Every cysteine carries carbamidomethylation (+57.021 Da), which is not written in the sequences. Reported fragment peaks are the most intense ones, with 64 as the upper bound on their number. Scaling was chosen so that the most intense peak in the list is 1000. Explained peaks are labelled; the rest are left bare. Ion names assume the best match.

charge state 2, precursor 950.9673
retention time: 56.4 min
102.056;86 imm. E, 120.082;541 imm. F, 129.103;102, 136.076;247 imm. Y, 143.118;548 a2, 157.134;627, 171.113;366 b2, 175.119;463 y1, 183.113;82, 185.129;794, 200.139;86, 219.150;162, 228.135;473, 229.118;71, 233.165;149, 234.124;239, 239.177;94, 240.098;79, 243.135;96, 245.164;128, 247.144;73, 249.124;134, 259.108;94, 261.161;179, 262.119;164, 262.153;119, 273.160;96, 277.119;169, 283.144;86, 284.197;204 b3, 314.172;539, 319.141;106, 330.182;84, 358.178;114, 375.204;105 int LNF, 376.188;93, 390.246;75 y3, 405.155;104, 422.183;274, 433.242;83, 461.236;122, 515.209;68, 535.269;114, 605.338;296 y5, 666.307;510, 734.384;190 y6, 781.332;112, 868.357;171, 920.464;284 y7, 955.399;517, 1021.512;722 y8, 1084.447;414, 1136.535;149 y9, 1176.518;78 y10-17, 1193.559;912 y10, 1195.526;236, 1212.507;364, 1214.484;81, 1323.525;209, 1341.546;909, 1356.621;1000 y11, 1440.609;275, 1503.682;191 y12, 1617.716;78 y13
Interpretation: GILNFYGDTWENTSKR
How sure: very strong
Modifications: none
Molecular formula: C85H125N23O27
Error: +4.5 ppm
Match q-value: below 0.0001
Neutral mass: 1899.920 Da
Likely co-fragmented peptide: ALEFVEQESSDMICSR, 2+, precursor 950.93. Ions: 185.129 [b2]; 262.153 [y2]; 314.172 [b3]; 422.183 [y3]; 535.269 [y4]; 666.307 [y5]; 781.332 [y6]; 955.399 [y8]; 1084.447 [y9]; 1212.507 [y10]; 1341.546 [y11]; 1440.609 [y12]

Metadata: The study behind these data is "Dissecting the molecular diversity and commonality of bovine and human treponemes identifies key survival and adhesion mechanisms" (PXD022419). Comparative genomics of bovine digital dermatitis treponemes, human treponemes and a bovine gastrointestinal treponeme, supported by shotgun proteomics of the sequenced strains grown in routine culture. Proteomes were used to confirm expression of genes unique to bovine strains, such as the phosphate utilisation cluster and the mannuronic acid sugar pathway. Sample conditions: material: cell pellet. The protein sample was treated with trypsin for digestion. Which instrument? Q Exactive.